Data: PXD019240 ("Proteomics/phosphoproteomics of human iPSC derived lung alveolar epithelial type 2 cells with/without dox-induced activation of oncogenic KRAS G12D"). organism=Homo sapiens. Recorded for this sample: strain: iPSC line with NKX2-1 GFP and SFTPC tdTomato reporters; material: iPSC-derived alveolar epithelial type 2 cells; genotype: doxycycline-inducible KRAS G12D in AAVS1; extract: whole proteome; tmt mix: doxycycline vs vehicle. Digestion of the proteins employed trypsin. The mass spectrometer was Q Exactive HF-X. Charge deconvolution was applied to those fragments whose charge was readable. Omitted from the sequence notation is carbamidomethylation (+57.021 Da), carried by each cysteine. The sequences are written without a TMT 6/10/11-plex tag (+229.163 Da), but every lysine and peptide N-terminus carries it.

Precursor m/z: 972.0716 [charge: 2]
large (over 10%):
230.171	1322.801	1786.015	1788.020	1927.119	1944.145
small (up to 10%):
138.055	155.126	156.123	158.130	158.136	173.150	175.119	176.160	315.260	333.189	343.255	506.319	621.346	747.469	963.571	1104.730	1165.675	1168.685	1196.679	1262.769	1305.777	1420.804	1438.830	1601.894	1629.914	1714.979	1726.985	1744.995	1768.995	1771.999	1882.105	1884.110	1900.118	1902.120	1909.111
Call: LYDSMKGKGTR, 0.99
Modified residues: only the fixed ones | Formula: C77[13C]12H150N19[15N]3O23S | Backbone bonds with an ion: 7 of 10 | Observed mass: 1942.129 Da
Fragment matches:
175.119: y1+
230.171: intact tag
315.260: a1+
333.189: y3+
343.255: b1+
506.319: b2+
621.346: b3+
747.469: y5+
1104.730: y6+
1168.685: a6+
1196.679: b6+
1305.777: y8-NH3+
1322.801: y8+
1420.804: y9-NH3+